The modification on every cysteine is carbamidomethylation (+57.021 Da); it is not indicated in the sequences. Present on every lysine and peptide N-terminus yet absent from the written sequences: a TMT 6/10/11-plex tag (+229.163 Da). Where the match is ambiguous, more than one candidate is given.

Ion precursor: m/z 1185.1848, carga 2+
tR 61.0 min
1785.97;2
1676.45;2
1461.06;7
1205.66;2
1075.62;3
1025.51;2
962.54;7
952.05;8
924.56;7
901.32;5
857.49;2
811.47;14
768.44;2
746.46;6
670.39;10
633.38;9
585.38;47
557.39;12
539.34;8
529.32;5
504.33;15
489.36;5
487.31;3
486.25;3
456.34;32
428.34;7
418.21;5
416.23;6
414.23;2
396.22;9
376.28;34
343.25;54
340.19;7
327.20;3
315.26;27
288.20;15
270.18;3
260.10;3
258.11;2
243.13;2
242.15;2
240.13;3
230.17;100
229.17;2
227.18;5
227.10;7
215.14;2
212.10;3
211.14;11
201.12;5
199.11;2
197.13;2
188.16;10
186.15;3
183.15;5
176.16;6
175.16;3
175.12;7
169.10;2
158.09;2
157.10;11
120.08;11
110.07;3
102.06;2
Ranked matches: {"LLEPELLQEISEIEQK": "99%"}
Modifications: only the fixed ones; Theoretical neutral mass: 2368.3507 Da; Backbone bonds with an ion: 11 of 15; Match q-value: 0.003; Taxon: Mus musculus; Observed mass: 2368.355 Da; Order not fixed by the main ion series: P4-E5, L7-E9, S11-E12
Fragment matches:
mz,ion
102.06,imm E
199.11,int(EP-CO)
201.12,int(IS)
215.14,int(LE-CO)
227.10,int(EP)
227.18,int(LL)
230.17,whole tag
242.15,int(LQ)
243.13,int(LE)
258.11,int(QE)
315.26,a1
340.19,int(LEP)
343.25,b1
376.28,y1
428.34,a2
456.34,b2
487.31,y2-NH3
504.33,y2
557.39,a3
585.38,b3
633.38,y3
746.46,y4
811.47,b5
857.49,y5-H2O
924.56,b6
962.54,y6
1075.62,y7

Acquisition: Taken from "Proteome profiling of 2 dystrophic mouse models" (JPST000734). Sampled organism(s): Mus musculus. Sample details: strain: C57BL/6 background; material: tibialis anterior muscle; health: mixed: healthy and Duchenne muscular dystrophy models; time: 16 weeks of age; multiplexed genotypes: wild type, mdx, mdx52 (3 mice each); fraction: IEF fraction 20. Digested with trypsin. The spectra come from Q Exactive, and fragmentation was by HCD.